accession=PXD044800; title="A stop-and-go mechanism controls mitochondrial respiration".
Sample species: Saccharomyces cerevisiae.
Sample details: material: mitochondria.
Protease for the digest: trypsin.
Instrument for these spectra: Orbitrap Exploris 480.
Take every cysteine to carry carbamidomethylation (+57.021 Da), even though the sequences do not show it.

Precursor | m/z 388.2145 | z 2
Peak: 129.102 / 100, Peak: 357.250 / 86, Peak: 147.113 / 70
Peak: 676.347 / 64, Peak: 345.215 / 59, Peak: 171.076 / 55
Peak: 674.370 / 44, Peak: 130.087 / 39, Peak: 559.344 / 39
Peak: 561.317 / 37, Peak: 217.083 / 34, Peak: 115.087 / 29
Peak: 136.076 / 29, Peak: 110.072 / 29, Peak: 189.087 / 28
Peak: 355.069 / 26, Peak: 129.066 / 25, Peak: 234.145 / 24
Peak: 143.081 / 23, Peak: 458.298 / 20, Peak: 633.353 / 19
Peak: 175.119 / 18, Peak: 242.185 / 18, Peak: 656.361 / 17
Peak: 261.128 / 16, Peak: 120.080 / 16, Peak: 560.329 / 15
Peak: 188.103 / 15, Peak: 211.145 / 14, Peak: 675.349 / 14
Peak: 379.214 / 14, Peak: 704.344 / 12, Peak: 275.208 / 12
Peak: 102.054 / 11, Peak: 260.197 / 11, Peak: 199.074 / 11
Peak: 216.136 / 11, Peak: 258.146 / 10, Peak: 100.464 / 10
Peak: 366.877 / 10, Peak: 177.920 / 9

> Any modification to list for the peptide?
Negative.

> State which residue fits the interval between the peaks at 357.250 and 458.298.
The peaks are 101.048 apart, matching threonine (T) with residue mass 101.048.

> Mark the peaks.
{"129.102": "y(1)-H2O", "357.250": "y(3)", "147.113": "y(1)", "674.370": "y(6)", "130.087": "y(1)-NH3", "559.344": "y(5)", "217.083": "b(2)", "189.087": "a(2)", "458.298": "y(4)", "242.185": "y(2)-H2O", "656.361": "y(6)-H2O", "379.214": "parent-H2O^2", "260.197": "y(2)", "199.074": "b(2)-H2O"}

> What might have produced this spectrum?
TDTTPLK (almost certain)

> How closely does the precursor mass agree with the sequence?
The computed m/z is 388.2134; the error is therefore +2.7 ppm.